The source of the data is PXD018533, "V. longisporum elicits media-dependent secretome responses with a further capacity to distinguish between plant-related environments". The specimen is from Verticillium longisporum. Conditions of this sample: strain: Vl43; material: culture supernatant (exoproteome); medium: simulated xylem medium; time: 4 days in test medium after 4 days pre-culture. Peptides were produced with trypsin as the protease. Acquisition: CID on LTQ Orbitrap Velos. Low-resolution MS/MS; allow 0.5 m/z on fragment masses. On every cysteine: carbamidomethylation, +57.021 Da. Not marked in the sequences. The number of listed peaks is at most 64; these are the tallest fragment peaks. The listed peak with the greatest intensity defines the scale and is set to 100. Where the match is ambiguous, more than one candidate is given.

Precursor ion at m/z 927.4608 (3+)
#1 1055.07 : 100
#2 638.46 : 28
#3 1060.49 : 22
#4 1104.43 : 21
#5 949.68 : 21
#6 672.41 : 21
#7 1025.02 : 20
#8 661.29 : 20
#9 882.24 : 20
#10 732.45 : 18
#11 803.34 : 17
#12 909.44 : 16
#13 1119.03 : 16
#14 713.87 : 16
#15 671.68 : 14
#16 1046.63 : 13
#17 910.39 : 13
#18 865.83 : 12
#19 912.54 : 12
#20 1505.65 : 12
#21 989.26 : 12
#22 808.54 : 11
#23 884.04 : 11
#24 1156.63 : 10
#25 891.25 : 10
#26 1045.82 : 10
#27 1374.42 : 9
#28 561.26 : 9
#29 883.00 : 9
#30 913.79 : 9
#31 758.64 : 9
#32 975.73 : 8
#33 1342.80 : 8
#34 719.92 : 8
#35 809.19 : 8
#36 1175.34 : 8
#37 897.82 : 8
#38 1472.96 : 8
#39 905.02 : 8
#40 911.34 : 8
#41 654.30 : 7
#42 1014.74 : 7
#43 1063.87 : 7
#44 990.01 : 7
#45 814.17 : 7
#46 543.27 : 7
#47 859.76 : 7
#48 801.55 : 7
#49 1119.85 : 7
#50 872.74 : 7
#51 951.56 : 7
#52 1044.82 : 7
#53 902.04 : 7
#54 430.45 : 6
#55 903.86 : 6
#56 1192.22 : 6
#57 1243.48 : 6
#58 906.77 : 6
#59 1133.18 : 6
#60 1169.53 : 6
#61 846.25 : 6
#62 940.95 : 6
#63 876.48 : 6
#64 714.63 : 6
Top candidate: EMAQIVPLPSIYYPDFIAANQEDR (prob. 0.90)
Mods: none; Error: +2.8 ppm; Share of listed intensity explained: 43%
Identified fragments:
  661.29 y(5)
  732.45 y(6) +A
  803.34 y(7) +A
  638.46 y(11)(2+)
  719.92 y(12)(2+) +Y
  801.55 y(13)(2+) +Y
  1055.07 y(18)(2+)
  1104.43 y(19)(2+) +V
  672.41 b(6)
  1342.80 b(12)
  1505.65 b(13) +Y
  859.76 b(15)(2+) +PD
  1025.02 b(18)(2+) +FIA
  1060.49 b(19)(2+) +A
  940.95 y(16)-H2O(2+)
  654.30 b(6)-H2O
  951.56 a(9)